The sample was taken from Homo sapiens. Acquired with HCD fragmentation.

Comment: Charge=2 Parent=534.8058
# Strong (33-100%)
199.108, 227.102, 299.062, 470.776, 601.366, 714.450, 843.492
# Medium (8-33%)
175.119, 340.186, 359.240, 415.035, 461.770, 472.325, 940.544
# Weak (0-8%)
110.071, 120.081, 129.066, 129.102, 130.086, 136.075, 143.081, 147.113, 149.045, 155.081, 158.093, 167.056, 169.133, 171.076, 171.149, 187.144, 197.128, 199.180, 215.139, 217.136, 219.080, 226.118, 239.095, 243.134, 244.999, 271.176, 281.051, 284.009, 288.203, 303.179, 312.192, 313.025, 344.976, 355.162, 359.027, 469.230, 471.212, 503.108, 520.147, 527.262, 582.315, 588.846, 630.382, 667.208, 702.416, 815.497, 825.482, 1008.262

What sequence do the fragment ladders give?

Taking the precursor at m/z 534.8058 with its charge of 2+, we get a neutral mass of 1067.597 Da.

y-ion ladder, read starting at the C-terminus, from H2O plus a proton (19.018):
y1 175.119: +156.101 = R
y2 288.203: +113.084 = L/I
y3 359.240: +71.037 = A
y4 472.325: +113.085 = L/I
y5 601.366: +129.041 = E
y6 714.450: +113.084 = L/I
y7 843.492: +129.042 = E
y8 940.544: +97.052 = P
Difference between MH+ and the last y ion: 128.06 = perhaps Q, or A + G (order unknown)

For the b series, read from the N-terminus and start from a proton (1.007):
b? 129.066: +128.059 = perhaps Q, or A + G (order unknown)
b? 226.118: +97.052 = P
b? 355.162: +129.044 = E

Combined: <128.059>PELELALR. These steps give only the mass of each gap. Each L may be isoleucine.

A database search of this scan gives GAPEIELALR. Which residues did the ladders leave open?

- GA: calculated 128.059, observed 128.059
Whole peptide: calculated 1067.598 Da, measured 1067.597.

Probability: 99%
Fragment ions: 129.066 (b2); 158.093 (y1-NH3); 175.119 (y1); 199.108 (internal PE-CO); 215.139 (internal EI-CO); 226.118 (b3); 227.102 (internal PE); 243.134 (internal EI); 271.176 (y2-NH3); 288.203 (y2); 340.186 (internal PEI); 355.162 (b4); 359.240 (y3); 461.770 (y8-H2O²⁺); 469.230 (internal PEIE); 470.776 (y8²⁺); 472.325 (y4); 582.315 (internal PEIEL); 601.366 (y5); 714.450 (y6); 825.482 (y7-H2O); 843.492 (y7); 940.544 (y8)